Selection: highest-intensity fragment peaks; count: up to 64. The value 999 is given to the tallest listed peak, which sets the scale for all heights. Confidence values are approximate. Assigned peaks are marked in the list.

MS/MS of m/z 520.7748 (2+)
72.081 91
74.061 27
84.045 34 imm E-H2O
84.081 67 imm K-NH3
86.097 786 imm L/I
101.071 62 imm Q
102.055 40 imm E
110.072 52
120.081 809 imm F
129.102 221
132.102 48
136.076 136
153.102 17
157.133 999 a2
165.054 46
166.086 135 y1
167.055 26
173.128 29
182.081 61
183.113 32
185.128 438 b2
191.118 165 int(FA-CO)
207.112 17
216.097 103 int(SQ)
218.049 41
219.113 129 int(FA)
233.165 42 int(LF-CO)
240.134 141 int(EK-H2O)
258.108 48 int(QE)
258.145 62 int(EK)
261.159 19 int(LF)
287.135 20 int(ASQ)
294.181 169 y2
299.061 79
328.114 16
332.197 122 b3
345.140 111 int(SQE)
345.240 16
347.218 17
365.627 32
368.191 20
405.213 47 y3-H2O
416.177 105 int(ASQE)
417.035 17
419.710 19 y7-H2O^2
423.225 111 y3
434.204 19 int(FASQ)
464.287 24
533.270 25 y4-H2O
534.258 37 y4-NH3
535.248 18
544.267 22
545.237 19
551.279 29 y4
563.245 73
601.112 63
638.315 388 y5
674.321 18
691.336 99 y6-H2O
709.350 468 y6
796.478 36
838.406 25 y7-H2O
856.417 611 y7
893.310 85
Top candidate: ALFASQEKF - 99%
PTMs: none | Molecular formula: C49H73N11O14 | Intensity explained: 82% | Bond coverage: 7 of 8 | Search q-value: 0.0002 | Protein's organism: Homo sapiens | Precursor neutral mass: 1039.535 Da

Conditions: The sample was sourced from Homo sapiens. Experimental condition: extract: MHC class I immunoprecipitated peptides. The samples were not digested with a protease. Acquisition instrument: orbitrap.